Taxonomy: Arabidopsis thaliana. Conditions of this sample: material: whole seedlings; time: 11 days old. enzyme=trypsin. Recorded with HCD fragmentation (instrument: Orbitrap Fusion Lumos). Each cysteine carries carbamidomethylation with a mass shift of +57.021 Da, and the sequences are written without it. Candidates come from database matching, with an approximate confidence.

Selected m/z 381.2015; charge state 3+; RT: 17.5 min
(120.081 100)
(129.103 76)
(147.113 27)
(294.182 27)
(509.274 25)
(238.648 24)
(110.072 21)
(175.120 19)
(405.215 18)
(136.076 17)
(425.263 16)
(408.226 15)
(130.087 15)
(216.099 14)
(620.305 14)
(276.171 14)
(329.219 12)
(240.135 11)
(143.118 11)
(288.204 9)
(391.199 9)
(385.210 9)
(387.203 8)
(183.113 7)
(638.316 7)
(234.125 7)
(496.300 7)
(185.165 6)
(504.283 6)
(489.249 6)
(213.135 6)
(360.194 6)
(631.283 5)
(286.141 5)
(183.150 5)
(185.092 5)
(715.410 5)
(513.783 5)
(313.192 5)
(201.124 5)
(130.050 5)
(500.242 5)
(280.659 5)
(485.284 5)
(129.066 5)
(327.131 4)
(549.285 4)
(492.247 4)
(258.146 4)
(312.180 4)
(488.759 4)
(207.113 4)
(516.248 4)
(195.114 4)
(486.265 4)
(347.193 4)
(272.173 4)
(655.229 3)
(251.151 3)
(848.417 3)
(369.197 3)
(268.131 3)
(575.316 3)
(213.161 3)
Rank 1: FKEVETNFK
Conf.: confident
Competing matches: none
Formula: C53H80N12O16 | Mass error: +1.0 ppm | Bond coverage: 7 of 8 | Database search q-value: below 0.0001 | Precursor neutral mass: 1140.583 Da | Stretches of unproven order: F1-K2
Peaks accounted for:
(120.081 100) = immonium F
(129.103 76) = y1-H2O
(147.113 27) = y1
(294.182 27) = y2
(509.274 25) = y4
(238.648 24) = n/a
(110.072 21) = n/a
(175.120 19) = n/a
(405.215 18) = b3
(136.076 17) = n/a
(425.263 16) = n/a
(408.226 15) = y3
(130.087 15) = y1-NH3
(216.099 14) = internal TN
(620.305 14) = y5-H2O
(276.171 14) = b2
(329.219 12) = n/a
(240.135 11) = internal KE-H2O
(143.118 11) = n/a
(288.204 9) = n/a
(391.199 9) = y3-NH3
(385.210 9) = n/a
(387.203 8) = b3-H2O
(183.113 7) = n/a
(638.316 7) = y5
(234.125 7) = n/a
(496.300 7) = n/a
(185.165 6) = n/a
(504.283 6) = b4
(489.249 6) = n/a
(213.135 6) = n/a
(360.194 6) = y6-H2O²⁺
(631.283 5) = n/a
(286.141 5) = n/a
(183.150 5) = n/a
(185.092 5) = n/a
(715.410 5) = n/a
(513.783 5) = n/a
(313.192 5) = n/a
(201.124 5) = n/a
(130.050 5) = n/a
(500.242 5) = n/a
(280.659 5) = n/a
(485.284 5) = n/a
(129.066 5) = n/a
(327.131 4) = n/a
(549.285 4) = n/a
(492.247 4) = y4-NH3
(258.146 4) = internal KE
(312.180 4) = n/a
(488.759 4) = y8-H2O²⁺
(207.113 4) = n/a
(516.248 4) = n/a
(195.114 4) = n/a
(486.265 4) = n/a
(347.193 4) = n/a
(272.173 4) = n/a
(655.229 3) = n/a
(251.151 3) = n/a
(848.417 3) = b7
(369.197 3) = y6²⁺
(268.131 3) = n/a
(575.316 3) = n/a
(213.161 3) = n/a